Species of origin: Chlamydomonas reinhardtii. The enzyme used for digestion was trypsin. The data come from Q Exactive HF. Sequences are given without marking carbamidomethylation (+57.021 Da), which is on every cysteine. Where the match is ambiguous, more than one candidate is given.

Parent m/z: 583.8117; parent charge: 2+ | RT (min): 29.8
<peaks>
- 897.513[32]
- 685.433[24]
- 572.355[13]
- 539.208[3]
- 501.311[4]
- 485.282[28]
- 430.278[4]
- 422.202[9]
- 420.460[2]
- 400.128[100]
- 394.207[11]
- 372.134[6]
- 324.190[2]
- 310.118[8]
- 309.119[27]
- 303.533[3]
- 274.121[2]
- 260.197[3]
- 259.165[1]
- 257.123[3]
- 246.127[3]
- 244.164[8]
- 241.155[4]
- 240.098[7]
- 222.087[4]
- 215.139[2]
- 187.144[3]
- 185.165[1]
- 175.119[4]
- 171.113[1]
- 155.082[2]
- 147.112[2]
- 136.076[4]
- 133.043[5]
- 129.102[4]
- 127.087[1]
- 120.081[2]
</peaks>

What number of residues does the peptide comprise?
It has 12 residues.

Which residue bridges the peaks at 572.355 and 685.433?
A difference of 113.078 is observed; it matches leucine or isoleucine (L/I), residue mass 113.084.

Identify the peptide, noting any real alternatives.
GPDPDLAAIAAR - 0.99

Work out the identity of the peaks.
a2 127.087; b2 155.082; y1 175.119; y4 430.278; y5 501.311; y6 572.355; y7 685.433; y9 897.513

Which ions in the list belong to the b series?
b2.

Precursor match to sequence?
theoretical_mz=583.8118; error=-0.2 ppm.

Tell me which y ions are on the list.
y1, y4, y5, y6, y7 and y9.